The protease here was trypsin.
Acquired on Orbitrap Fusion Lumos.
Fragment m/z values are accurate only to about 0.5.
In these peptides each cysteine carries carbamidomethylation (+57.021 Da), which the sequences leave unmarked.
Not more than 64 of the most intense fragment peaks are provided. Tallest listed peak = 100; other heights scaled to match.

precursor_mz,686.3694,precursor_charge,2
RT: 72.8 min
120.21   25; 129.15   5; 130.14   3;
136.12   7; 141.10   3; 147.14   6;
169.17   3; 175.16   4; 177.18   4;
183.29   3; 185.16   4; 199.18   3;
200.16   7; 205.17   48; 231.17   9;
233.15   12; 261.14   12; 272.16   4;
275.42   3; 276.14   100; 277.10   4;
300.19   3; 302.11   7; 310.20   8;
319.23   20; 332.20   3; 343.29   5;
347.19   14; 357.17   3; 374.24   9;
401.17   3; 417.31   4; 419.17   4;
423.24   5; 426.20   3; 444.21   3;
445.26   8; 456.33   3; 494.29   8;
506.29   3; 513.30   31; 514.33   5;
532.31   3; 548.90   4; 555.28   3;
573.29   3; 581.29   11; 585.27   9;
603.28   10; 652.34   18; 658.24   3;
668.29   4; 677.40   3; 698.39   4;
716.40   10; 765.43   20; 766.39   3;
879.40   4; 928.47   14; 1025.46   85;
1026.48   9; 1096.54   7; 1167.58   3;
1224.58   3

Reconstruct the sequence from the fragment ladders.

Taking the precursor at m/z 686.3694 with its charge of 2+, we get a neutral mass of 1370.724 Da.

y-ion series, C-terminus onward, starting at 19.018 (water plus a proton):
y1 147.14: +128.12 = K/Q
y2 310.20: +163.06 = Y
y3 423.24: +113.04 = L/I
y4 494.29: +71.05 = A
y5 581.29: +87.00 = S
y6 652.34: +71.05 = A
y7 765.43: +113.09 = L/I
y8 928.47: +163.04 = Y
y9 1025.46: +96.99 = P
y10 1096.54: +71.08 = A
y11 1167.58: +71.04 = A
y12 1224.58: +57.00 = G
How far from the last y ion to MH+? 147.15 = F

The b ladder begins at 1.007 (a proton) and is read from the N-terminus:
b2 205.17: +204.16 = possibly F + G, or G + M(+15.99) (order not shown)
b3 276.14: +70.97 = A
b4 347.19: +71.05 = A
b5 444.21: +97.02 = P

Peptide: FGAAPYLASALYK | calculated mass: 1370.723 Da. The steps do not tell L from I or K from Q, so the letters chosen there are not shown by the ladders.

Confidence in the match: 0.99
Assigned peaks:
| m/z | ion |
|---|---|
| 129.15 | y1-18 |
| 136.12 | immonium Y |
| 147.14 | y1 |
| 177.18 | a2 |
| 205.17 | b2 |
| 276.14 | b3 |
| 310.20 | y2 |
| 319.23 | a4 |
| 347.19 | b4 |
| 374.24 | y7-18(2+) |
| 423.24 | y3 |
| 426.20 | b5-18 |
| 444.21 | b5 |
| 494.29 | y4 |
| 513.30 | y9(2+) |
| 548.90 | y10(2+) |
| 581.29 | y5 |
| 652.34 | y6 |
| 677.40 | precursor-18(2+) |
| 765.43 | y7 |
| 766.39 | y7 M+1 |
| 928.47 | y8 |
| 1025.46 | y9 |
| 1026.48 | y9 M+1 |
| 1096.54 | y10 |
| 1167.58 | y11 |
| 1224.58 | y12 |